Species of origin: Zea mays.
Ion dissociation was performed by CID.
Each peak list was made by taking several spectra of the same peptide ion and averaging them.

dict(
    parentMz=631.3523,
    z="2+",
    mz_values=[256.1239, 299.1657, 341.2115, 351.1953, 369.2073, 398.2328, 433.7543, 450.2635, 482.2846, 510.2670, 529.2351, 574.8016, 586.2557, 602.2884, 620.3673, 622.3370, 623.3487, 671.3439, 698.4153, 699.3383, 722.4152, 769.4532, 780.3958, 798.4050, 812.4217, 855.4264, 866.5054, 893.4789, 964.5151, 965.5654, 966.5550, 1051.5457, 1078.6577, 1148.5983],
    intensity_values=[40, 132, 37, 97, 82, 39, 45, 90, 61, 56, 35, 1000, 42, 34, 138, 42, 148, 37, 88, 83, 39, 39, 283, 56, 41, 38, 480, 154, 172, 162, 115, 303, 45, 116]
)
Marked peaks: 351.20 -> y3; 450.26 -> y4; 620.37 -> y6; 780.40 -> y7; 893.48 -> y8; 964.52 -> y9; 1051.55 -> y10; 1148.60 -> y11; 574.80 -> y11^2; 369.21 -> b4; 699.34 -> b7; 812.42 -> b8; 341.21 -> a4; 671.34 -> a7; 622.34 -> precursor-H2O^2; 256.12 -> int PSA; 529.24 -> int PSALC[+57.0215]; 586.26 -> int PSALC[+57.0215]G
ID: IPSALC[+57.0215]GIVGFK
Reliability: firm
Elemental formula: C58H96N14O15S; Calculated monoisotopic mass: 1260.6900 Da; Residues the ladder does not order: G10-K12